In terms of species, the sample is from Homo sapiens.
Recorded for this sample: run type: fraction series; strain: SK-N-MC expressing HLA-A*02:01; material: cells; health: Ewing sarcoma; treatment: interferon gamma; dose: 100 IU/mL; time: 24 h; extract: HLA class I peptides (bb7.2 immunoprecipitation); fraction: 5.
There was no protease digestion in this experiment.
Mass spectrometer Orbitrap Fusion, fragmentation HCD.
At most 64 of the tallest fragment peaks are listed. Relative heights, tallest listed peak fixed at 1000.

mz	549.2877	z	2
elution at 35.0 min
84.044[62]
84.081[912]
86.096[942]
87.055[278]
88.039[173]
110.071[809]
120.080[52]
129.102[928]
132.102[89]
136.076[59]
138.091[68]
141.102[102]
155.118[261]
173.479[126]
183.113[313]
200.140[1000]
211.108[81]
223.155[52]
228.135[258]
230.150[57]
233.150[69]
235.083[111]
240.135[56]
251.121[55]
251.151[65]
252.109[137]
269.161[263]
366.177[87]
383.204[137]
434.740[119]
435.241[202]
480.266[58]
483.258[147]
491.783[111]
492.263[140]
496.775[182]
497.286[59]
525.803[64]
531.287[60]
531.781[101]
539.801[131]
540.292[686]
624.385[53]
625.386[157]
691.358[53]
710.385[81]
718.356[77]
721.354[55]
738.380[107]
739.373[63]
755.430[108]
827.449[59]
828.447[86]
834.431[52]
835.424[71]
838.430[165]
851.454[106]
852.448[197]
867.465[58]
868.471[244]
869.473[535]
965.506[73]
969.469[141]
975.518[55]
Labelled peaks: {"y1+": 132.10, "y2+": 233.15, "y6+": 691.36, "y7+": 838.43, "y8+": 969.47, "imm K-NH3": 84.08, "imm L/I": 86.10, "imm N": 87.06, "imm D": 88.04, "imm F": 120.08}
Match: KMFTKNDTL
Assignment confidence: very high
PTMs: none; Formula: C48H80N12O15S; Protein's organism: Homo sapiens; Measured neutral mass: 1096.561 Da; Order not shown by the fragments: T4-D7